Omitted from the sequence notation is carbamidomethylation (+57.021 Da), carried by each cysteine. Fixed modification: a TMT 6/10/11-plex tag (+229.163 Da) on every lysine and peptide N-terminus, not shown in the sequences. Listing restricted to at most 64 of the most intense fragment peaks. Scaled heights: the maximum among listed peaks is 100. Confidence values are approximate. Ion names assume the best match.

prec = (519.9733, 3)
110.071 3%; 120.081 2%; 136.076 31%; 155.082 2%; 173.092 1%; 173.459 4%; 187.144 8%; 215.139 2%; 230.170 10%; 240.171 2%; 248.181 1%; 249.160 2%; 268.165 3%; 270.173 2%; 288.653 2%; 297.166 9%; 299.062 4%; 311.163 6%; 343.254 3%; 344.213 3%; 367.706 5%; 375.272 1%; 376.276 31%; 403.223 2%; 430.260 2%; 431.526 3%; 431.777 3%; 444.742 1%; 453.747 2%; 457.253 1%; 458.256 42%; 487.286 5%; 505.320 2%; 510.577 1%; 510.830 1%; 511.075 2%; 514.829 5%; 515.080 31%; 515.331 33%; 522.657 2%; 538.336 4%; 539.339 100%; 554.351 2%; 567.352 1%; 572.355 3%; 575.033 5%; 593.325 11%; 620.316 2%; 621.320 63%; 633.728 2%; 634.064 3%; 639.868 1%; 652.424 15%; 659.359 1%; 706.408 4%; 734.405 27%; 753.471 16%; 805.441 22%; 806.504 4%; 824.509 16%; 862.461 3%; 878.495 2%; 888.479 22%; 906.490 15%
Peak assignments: 376.276 y1+ | 539.339 y2+ | 270.173 y2++ | 652.424 y3+ | 753.471 y4+ | 824.509 y5+ | 344.213 b1+ | 458.256 b2+ | 621.320 b3+ | 734.405 b4+ | 805.441 b5+ | 906.490 b6+ | 806.504 y5-H2O+ | 888.479 b6-H2O+ | 430.260 a2+ | 593.325 a3+ | 706.408 a4+ | 878.495 a6+ | 155.082 internal-AT-H2O | 173.092 internal-AT | 187.144 internal-TI-CO | 215.139 internal-TI | 136.076 imm(Y) | 230.170 intact tag
Sequences that fit:
1. NNYIATIYK [confident, 99%]
Mods: only the fixed ones
Monoisotopic mass: 1556.8968 Da
Precursor error: +0.8 ppm
Bond coverage: 8 of 8
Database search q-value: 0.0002
Protein match: Phospholipid phosphatase 1 (PLPP1, O14494)
Protein positions: 92-100
Species: Homo sapiens
Residues the ladder does not order: none

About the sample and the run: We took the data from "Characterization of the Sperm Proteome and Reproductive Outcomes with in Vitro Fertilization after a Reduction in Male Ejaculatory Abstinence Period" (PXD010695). Sample source (organism): Homo sapiens. Conditions of this sample: material: sperm from semen; clinical group: normal. Digestion enzyme: trypsin. The peptide ions were fragmented by HCD; the mass spectrometer was Orbitrap Fusion.